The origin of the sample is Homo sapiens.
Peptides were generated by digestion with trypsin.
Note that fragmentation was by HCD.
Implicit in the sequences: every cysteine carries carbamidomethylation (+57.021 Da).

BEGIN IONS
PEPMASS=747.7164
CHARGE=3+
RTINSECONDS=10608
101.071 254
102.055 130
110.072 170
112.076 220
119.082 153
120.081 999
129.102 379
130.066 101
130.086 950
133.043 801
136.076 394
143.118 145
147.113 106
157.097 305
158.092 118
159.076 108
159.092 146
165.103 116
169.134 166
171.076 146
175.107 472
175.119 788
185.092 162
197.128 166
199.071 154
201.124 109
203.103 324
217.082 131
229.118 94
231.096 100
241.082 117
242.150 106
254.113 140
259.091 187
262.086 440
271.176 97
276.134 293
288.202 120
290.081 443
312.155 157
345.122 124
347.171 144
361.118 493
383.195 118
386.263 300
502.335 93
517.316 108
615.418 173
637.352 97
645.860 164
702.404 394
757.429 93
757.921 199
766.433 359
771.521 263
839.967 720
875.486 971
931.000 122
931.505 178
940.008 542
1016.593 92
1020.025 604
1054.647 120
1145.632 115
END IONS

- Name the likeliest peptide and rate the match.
  TTCEAFQLQEFDRLTILR
Chance of being right: 0.99

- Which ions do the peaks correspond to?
  immonium F at 120.081; y14^2 at 875.486; immonium C(cam) at 133.043; y1 at 175.119; y13^2 at 839.967; y16^2 at 1020.025; y15^2 at 940.008; int CEA at 361.118; a2 at 175.107; int CE at 290.081; int TC at 262.086; y11^2 at 702.404; y12^2 at 766.433; b2 at 203.103; y6^2 at 386.263; int FQ at 276.134; y6 at 771.521; immonium Q at 101.071; y12-NH3^2 at 757.921; y15-H2O^2 iso1 at 931.505; y5 at 615.418; y10^2 at 645.860; b2-H2O at 185.092; int AFQ at 347.171; immonium E at 102.055; b3-H2O at 345.122; y15-H2O^2 at 931.000; y2 at 288.202; y1-NH3 at 158.092; y9-NH3 at 1145.632; y8^2 at 517.316; int QL at 242.150; y2-NH3 at 271.176; y10-NH3^2 at 637.352; y4 at 502.335; y12-H2O^2 at 757.429; y8-NH3 at 1016.593